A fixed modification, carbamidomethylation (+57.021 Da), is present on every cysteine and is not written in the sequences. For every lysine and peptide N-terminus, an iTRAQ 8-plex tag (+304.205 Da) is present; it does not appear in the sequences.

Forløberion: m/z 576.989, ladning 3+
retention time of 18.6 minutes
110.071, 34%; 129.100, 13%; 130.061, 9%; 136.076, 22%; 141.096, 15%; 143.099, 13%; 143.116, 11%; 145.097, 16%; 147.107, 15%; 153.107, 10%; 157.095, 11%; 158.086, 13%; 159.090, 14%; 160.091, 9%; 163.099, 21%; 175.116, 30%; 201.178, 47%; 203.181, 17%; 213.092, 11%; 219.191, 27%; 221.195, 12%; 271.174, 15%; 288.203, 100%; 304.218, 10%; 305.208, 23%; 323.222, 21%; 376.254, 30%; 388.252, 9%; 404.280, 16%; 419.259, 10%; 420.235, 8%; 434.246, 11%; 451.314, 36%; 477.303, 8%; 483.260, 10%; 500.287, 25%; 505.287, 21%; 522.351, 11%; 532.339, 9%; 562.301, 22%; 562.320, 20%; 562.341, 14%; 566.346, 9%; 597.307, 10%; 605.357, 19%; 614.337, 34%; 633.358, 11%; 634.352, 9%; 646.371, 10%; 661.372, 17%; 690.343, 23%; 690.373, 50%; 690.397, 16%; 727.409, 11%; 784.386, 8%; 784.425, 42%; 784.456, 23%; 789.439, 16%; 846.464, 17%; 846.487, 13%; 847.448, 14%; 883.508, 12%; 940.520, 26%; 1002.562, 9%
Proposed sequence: AEGAGVGVGINPDIR (confident)
Modified residues: only the fixed ones; Formula: C67[13C]7H125N22[15N]O24; Theoretical neutral mass: 1727.9473 Da; Share of listed intensity explained: 43%; Cleavages seen: 13 of 14; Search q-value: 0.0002; Source protein: CDGSH iron-sulfur domain-containing protein NEET (Ahy_A09g042415, A0A444XVY9); Protein positions: 39-53; Neutral mass: 1727.945 Da
Peak annotations:
175.116	y_1+
271.174	y_2-NH3+
288.203	y_2+
376.254	b_1+
477.303	a_2+
483.260	y_4-NH3+
500.287	y_4+
505.287	b_2+
562.320	b_3+
597.307	y_5-NH3+
605.357	a_4+
614.337	y_5+
633.358	b_4+
690.373	b_5+
727.409	y_6+
784.425	y_7+
789.439	b_6+
846.464	b_7+
883.508	y_8+
940.520	y_9+
1002.562	b_9+

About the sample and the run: Origin (species): Arachis hypogaea. The sample: run type: fraction series; material: shell; extract: high-pH reversed-phase peptide fraction; itraq channels: mixed treatment conditions. Digestion enzyme: trypsin. Instrument | TripleTOF 5600.